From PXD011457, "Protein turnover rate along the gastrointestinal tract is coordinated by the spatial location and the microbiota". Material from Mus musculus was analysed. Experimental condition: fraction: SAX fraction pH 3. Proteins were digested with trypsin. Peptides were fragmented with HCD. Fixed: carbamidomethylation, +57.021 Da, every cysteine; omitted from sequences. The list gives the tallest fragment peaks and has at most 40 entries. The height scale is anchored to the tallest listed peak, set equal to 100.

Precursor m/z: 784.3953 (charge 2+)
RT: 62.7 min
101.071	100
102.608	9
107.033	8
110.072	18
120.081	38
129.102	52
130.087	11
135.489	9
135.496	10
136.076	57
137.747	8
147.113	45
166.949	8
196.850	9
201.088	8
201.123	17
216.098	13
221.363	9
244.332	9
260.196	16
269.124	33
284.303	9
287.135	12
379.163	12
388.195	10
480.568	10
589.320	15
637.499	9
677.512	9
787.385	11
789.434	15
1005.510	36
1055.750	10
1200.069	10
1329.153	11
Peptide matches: {"ASQYLSESIAEEIK": 0.90}
Modified residues: none
Chemical formula: C68H110N16O26
Share of listed intensity explained: 61%
Backbone bonds with an ion: 6 of 13
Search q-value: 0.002
Protein: Ankyrin repeat domain-containing protein SOWAHC (Sowahc, Q8C0J6)
Protein positions: 365-378
Protein's organism: Mus musculus
Stretches of unproven order: A1-Q3, Y4-L5, S6-E7, S8-I9, A10-E12
Ions assigned:
101.071	100 immonium Q
102.608	9 ?
107.033	8 ?
110.072	18 ?
120.081	38 ?
129.102	52 y1-H2O+
130.087	11 y1-NH3+
135.489	9 ?
135.496	10 ?
136.076	57 immonium Y
137.747	8 ?
147.113	45 y1+
166.949	8 ?
196.850	9 ?
201.088	8 ?
201.123	17 ?
216.098	13 ?
221.363	9 ?
244.332	9 ?
260.196	16 y2+
269.124	33 b3-H2O+
284.303	9 ?
287.135	12 b3+
379.163	12 int. SQY
388.195	10 ?
480.568	10 ?
589.320	15 y5+
637.499	9 ?
677.512	9 ?
787.385	11 ?
789.434	15 y7+
1005.510	36 y9+
1055.750	10 ?
1200.069	10 ?
1329.153	11 ?